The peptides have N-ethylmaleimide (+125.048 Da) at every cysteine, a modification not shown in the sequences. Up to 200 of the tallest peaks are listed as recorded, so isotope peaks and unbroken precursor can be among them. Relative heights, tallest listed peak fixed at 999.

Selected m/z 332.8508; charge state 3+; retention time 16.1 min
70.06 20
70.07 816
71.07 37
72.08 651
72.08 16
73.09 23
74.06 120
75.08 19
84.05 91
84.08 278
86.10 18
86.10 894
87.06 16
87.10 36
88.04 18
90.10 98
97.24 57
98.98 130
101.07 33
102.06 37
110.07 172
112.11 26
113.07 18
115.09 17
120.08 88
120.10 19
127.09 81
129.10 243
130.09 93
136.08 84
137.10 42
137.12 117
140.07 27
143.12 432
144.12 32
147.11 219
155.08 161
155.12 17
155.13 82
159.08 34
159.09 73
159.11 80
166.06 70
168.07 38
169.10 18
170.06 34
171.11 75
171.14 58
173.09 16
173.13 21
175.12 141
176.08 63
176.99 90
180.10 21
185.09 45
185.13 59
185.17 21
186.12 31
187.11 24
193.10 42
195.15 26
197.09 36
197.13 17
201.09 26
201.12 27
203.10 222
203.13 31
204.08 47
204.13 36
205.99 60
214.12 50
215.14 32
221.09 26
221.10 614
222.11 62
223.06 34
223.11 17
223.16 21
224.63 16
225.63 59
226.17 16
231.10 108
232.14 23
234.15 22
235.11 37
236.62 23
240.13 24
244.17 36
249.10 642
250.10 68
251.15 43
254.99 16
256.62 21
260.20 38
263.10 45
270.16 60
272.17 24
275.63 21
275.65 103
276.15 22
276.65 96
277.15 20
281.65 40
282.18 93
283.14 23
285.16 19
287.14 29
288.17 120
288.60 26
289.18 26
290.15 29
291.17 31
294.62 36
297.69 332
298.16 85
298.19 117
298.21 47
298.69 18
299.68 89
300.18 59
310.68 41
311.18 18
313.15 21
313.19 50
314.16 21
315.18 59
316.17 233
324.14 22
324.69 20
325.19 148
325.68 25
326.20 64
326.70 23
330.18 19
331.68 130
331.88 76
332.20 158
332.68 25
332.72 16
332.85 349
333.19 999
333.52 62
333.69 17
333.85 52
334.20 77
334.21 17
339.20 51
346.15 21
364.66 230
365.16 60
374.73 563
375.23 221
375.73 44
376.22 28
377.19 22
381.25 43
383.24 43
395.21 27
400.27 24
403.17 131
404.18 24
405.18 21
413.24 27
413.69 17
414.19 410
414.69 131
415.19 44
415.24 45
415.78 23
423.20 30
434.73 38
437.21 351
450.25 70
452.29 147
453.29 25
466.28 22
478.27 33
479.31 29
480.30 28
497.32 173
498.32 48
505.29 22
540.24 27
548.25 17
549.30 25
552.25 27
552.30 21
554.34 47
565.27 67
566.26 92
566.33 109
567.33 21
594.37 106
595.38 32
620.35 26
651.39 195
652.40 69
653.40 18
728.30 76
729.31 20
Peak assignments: 147.11: y1, 74.06: y1^2+, 244.17: y2, 400.27: y3, 497.32: y4, 594.37: y5, 297.69: y5^2+, 651.39: y6, 326.20: y6^2+, 374.73: y7^2+, 249.10: b2, 346.15: b3, 403.17: b4, 377.19: b7^2+, 129.10: y1-H2O, 130.09: y1-NH3, 383.24: y3-NH3, 479.31: y4-H2O, 480.30: y4-NH3, 84.05: a1, 221.10: a2, 332.85: p^3+, 505.29: int(PGPPR), 70.07: immonium P, 84.08: immonium K-NH3, 101.07: immonium Q, 110.07: immonium H, 71.07: immonium P isotope, 222.11: a2 isotope, 223.11: a2 2nd isotope, 250.10: b2 isotope, 298.19: y5^2+ isotope, 298.69: y5^2+ 2nd isotope, 326.70: y6^2+ isotope, 375.23: y7^2+ isotope, 375.73: y7^2+ 2nd isotope, 404.18: b4 isotope, 498.32: y4 isotope, 595.38: y5 isotope, 652.40: y6 isotope, 653.40: y6 2nd isotope
Potential peptides:
1. (pyro)-QHPGPPRPK, confident
Elemental formula: C45H69N15O11 | Precursor error: +0.5 ppm | Cleavages seen: 7 of 8

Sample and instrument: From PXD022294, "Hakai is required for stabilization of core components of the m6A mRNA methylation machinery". The sample comes from Drosophila melanogaster. Sample conditions: strain: S2R+; material: cells; silac mix: Hakai knockdown (heavy) vs lacZ control knockdown (light), forward. The proteins underwent trypsin digestion. The instrument was Q Exactive Plus, and the fragmentation method was HCD.